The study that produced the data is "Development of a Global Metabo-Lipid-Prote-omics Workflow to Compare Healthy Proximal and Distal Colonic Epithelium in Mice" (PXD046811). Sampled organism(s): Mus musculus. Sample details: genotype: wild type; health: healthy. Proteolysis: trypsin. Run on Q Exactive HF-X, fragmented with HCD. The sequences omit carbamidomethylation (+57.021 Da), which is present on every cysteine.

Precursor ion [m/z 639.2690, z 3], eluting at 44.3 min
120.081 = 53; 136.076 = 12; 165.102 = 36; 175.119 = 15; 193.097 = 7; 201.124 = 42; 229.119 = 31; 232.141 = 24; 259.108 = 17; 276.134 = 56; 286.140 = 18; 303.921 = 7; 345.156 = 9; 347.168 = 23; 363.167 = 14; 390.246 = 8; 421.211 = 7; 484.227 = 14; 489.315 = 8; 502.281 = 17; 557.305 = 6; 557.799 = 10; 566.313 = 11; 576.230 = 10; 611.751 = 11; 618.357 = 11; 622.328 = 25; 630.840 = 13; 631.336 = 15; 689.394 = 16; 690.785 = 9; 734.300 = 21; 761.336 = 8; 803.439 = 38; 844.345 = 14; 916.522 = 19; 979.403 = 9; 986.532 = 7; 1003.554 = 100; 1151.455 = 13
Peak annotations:
| m/z | ion |
|---|---|
| 175.119 | y1 +R |
| 232.141 | y2 +G |
| 347.168 | y3 +N[Deamidated] |
| 484.227 | y4 +H |
| 761.336 | y6 +NY |
| 979.403 | y8 +SM |
| 1151.455 | y10 +GD |
| 576.230 | y10^2 |
| 611.751 | y11^2 +A |
| 690.785 | y13^2 +GT |
| 734.300 | y14^2 +S |
| 844.345 | y16^2 +GY |
| 229.119 | b2 +VE |
| 286.140 | b3 +G |
| 201.124 | a2 |
| 136.076 | immonium Y |
Top candidate: VEGYSGTAGDSMNYHN[Deamidated]GR (prob. 0.99)
Precursor mass error: +2.6 ppm
Bond coverage: 12 of 17
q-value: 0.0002
Protein's organism: Mus musculus
Neutral mass: 1914.785 Da
Order taken from the database: V1-E2, G6-T7, G9-D10, S11-M12, N13-Y14